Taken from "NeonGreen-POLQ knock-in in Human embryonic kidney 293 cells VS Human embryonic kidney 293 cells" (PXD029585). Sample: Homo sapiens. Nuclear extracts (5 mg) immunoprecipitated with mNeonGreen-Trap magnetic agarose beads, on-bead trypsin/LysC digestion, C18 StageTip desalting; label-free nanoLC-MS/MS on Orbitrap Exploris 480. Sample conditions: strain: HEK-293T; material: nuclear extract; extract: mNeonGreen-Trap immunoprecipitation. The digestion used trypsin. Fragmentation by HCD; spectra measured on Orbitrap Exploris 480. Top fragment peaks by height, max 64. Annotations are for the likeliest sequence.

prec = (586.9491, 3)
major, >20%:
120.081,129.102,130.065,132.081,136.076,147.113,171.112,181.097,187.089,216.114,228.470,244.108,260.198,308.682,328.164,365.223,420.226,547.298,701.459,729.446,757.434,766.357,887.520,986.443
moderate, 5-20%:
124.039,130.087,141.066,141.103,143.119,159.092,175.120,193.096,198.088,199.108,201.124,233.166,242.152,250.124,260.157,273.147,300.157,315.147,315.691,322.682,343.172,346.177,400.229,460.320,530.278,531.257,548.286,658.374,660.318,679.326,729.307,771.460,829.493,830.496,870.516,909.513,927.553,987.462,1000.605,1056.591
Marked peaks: F immonium at 120.08, y1-H2O at 129.10, y1-NH3 at 130.09, Y immonium at 136.08, y1 at 147.11, W immonium at 159.09, a2 at 216.11, b2 at 244.11, y2 at 250.12, b3 at 315.15, y3-NH3 at 346.18, y4 at 420.23, y5-NH3 at 531.26, y5 at 548.29, b6 at 660.32, y6 at 679.33, y7 at 766.36, y9 at 986.44
Shortlist:
#1 GWAPTFLGYSMQGLCK [0.99]
Mods: none
Intensity explained: 40%
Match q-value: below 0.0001
From protein: Solute carrier family 25 member 3 (SLC25A3, Q00325)
Residues: 122-137
Taxon: Homo sapiens
Observed mass: 1757.825 Da
Order not shown by the fragments: G1-W2, P4-F6, G8-Y9, G13-L14